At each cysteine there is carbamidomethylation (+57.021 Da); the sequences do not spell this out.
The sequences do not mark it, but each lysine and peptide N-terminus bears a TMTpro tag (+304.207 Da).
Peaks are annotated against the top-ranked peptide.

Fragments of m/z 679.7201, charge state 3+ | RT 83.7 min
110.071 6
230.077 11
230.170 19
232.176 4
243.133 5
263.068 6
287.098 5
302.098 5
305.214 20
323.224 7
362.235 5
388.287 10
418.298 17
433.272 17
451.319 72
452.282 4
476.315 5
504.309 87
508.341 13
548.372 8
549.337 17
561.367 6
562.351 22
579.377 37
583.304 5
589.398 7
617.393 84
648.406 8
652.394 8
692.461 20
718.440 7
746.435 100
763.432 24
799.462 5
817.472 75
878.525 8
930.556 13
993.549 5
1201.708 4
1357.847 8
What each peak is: y1 at 451.319 | y2 at 579.377 | y3 at 692.461 | y5 at 878.525 | y6 at 993.549 | b1 at 362.235 | b2 at 433.272 | b3 at 504.309 | b4 at 617.393 | b5 at 746.435 | b6 at 817.472 | b7 at 930.556 | y2-H2O at 561.367 | y2-NH3 at 562.351 | b6-H2O at 799.462 | a3 at 476.315 | a4 at 589.398 | a5 at 718.440 | int(ND) at 230.077 | int(IE) at 243.133 | int(NDG) at 287.098 | int(DGE) at 302.098 | tag ion at 305.214
Best candidate: GAAIEALNDGELQK
Chance of being right: 99%
Modifications: only the fixed ones | Molecular formula: C76[13C]14H151N19[15N]4O29 | Calculated monoisotopic mass: 2036.1399 Da | Precursor mass error: -0.7 ppm | Matched intensity: 79% | Cleavages seen: 12 of 13 | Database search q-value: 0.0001 | Source protein: Hsc70-interacting protein (St13, Q99L47) | Position in protein: 118-131

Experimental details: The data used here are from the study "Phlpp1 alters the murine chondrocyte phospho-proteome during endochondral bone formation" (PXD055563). Sample organism: Mus musculus. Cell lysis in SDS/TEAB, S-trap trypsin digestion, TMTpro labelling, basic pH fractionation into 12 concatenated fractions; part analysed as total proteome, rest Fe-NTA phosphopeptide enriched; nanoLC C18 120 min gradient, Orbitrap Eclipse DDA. Experimental condition: material: chondrocytes; extract: total protein (unenriched); fraction: 11. Digestion enzyme: trypsin.